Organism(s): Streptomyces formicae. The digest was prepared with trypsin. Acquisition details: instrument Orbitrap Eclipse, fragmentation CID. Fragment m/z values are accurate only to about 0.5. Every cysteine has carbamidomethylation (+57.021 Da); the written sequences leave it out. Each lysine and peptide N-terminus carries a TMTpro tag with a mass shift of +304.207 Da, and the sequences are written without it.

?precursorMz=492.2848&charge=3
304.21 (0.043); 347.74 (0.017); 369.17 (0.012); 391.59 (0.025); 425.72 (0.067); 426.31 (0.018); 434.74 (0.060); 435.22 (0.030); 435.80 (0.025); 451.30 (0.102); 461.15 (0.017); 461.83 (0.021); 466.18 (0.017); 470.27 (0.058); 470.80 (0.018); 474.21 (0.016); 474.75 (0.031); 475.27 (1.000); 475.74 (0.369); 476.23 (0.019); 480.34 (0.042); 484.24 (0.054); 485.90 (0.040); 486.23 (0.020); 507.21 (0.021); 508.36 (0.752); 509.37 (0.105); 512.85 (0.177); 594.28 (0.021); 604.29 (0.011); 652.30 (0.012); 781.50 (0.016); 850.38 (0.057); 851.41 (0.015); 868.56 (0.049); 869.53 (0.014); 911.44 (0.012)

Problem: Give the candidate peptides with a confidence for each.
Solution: EFAESVGK
How sure: 99%
Close rivals: none found

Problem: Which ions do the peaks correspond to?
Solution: 451.30 -> y1 | 508.36 -> y2 | 304.21 -> y3^2+ | 781.50 -> b4 | 391.59 -> b4^2+ | 868.56 -> b5 | 434.74 -> b5^2+ | 484.24 -> b6^2+ | 475.27 -> b6-H2O^2+ | 509.37 -> y2 isotope | 869.53 -> b5 isotope

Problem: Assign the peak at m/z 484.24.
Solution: What appears at m/z 484.24 is b6^2+, namely the first 6 residues (EFAESV), charge 2+.

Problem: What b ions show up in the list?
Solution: b4, b5 and b6.

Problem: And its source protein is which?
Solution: 3-hydroxybutyryl-CoA dehydrogenase, 3-hydroxyacyl-CoA dehydrogenase (KY5_5502, A0A291QFE2), residues 168 to 175; number of other genes with the same peptide: 1.

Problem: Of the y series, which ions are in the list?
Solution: y1, y2 and y3.